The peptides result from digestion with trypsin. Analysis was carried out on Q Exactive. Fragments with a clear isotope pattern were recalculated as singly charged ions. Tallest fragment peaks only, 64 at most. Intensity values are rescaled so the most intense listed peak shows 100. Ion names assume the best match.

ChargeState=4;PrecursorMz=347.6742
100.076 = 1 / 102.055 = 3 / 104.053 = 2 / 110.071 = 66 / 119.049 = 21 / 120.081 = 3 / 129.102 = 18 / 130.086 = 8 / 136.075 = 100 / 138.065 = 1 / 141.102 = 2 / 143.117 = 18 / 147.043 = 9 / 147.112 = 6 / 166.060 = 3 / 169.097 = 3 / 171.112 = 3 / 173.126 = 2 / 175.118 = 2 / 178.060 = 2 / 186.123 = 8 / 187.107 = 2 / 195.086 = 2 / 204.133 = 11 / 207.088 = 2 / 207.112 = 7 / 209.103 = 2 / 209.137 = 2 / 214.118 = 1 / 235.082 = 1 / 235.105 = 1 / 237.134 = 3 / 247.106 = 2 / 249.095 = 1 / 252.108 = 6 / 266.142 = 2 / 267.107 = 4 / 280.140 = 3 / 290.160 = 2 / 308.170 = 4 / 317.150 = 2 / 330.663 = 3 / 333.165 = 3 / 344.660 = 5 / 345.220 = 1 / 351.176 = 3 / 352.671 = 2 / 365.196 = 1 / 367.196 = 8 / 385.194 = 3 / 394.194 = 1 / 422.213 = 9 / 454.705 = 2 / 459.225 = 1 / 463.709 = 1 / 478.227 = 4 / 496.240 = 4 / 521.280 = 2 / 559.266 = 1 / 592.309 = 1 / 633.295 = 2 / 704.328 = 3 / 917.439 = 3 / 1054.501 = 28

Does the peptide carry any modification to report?
No, none.

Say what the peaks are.
Imm-Y: 136.08
Imm-H: 110.07
y_9: 1054.50
y_1-H2O: 129.10
int(AV-CO): 143.12
y_2: 204.13
int(AVHN): 422.21
y_2-H2O: 186.12
y_3: 367.20
y_1-NH3: 130.09
a_2: 207.11
int(HN): 252.11
y_1: 147.11
y_4-H2O: 478.23
int(AVH): 308.17
y_4: 496.24
int(HE): 267.11
y_8: 917.44
int(VH): 237.13
int(VHN): 351.18
y_6: 704.33
Imm-E: 102.06
y_10+++: 385.19
int(AV): 171.11
y_5++: 317.15
int(AH): 209.10
int(VH-CO): 209.14
y_5: 633.30
y_2-NH3: 187.11
y_6++: 352.67
b_2: 235.11
int(NV): 214.12
y_8++: 459.23
int(HE-H2O): 249.10

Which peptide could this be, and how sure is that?
* YAVHNVAHEYGK, probability 99%

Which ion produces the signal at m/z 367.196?
That peak, m/z 367.196, is y_3: the last 3 residues (YGK), charge 1+.

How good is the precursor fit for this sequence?
From the calculated m/z, 347.6743, an error of -0.3 ppm follows.

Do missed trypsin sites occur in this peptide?
None.

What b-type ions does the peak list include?
b2.